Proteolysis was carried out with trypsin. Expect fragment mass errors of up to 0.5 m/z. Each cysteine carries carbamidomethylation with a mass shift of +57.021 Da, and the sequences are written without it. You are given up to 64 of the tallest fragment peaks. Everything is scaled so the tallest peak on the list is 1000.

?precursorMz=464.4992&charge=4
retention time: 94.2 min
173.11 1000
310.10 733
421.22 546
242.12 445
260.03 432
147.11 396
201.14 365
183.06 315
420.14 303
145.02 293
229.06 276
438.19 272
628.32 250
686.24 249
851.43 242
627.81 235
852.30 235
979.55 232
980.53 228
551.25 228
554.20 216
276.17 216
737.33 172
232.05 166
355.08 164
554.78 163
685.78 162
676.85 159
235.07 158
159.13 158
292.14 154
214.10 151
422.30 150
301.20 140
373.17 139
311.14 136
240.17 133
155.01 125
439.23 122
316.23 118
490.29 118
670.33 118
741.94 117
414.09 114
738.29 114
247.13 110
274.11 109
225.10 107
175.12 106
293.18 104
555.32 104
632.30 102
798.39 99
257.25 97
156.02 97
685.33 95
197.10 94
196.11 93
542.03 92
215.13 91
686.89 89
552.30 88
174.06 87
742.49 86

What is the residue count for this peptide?
Residues: 15.

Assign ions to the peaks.
310.10 y2 | 147.11 y1 | 201.14 a2 | 420.14 y3-H2O | 229.06 b2 | 438.19 y3 | 628.32 y9++ | 851.43 y6 | 979.55 y7 | 551.25 y4 | 554.20 y8++ | 276.17 y4++ | 737.33 y5 | 355.08 b4-H2O | 685.78 y10++ | 159.13 Imm-W | 292.14 y2-H2O | 373.17 b4 | 490.29 y7++ | 741.94 y11++ | 552.30 y4 M+1

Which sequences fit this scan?
IDGSLDFKKNWIQYK
Posterior probability: 99%
Other contenders: none

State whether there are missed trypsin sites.
Yes: after K8 and K9 (2 in all).

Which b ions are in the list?
b2 and b4.

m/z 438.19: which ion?
The signal at m/z 438.19 is annotated y3: the last 3 residues (QYK), charge 1+.